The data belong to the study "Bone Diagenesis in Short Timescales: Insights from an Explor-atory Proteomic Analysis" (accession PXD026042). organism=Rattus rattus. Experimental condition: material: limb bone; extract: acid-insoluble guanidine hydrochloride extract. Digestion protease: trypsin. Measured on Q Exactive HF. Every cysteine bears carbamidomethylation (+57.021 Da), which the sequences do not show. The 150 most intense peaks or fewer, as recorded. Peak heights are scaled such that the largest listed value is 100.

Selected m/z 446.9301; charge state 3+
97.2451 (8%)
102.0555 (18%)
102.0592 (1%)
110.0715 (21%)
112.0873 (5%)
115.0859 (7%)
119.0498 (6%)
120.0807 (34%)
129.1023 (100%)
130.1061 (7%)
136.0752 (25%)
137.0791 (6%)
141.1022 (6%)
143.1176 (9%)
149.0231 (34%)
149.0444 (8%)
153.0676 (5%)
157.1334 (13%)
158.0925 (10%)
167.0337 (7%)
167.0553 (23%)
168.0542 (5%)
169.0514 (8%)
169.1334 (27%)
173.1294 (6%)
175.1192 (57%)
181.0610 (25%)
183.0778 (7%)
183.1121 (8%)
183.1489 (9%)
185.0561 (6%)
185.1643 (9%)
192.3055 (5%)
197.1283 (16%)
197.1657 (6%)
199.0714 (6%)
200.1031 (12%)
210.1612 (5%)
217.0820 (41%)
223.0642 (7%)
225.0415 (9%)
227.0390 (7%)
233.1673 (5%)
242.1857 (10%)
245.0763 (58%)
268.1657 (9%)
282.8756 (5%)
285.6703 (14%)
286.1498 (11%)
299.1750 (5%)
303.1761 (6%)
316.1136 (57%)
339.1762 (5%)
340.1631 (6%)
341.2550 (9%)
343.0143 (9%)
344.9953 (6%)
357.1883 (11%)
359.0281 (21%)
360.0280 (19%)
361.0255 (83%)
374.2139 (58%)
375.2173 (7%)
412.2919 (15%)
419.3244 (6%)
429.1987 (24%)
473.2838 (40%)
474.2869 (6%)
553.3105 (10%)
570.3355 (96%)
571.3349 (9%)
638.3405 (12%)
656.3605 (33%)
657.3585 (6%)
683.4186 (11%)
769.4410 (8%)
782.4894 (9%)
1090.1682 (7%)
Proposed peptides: {"DEAIKVIPVAQR": "99%"}
Modifications: none; Formula: C59H103N17O18; Calculated monoisotopic mass: 1337.7667 Da; Explained intensity: 53%; Specificity: one end was not made by the enzyme; Order taken from the database: D1-E2
Peak assignments: 570.34 y5, 245.08 b2, 374.21 y3, 175.12 y1, 316.11 b3, 217.08 a2, 473.28 y4, 656.36 b6, 169.13 int. PV-CO, 429.20 b4, 102.06 imm E, 197.13 int. PV, 412.29 int. AIKV, 285.67 y5++, 200.10 int. AQ, 638.34 b6-H2O, 357.19 y3-NH3, 683.42 y6, 286.15 y2-NH3, 158.09 y1-NH3, 553.31 y5-NH3, 242.19 int. IK, 782.49 y7, 341.26 int. IKV, 571.33 y5 isotope, 268.17 int. PVA, 769.44 b7, 375.22 y3 isotope, 474.29 y4 isotope, 657.36 b6 isotope, 303.18 y2, 112.09 imm R-NH3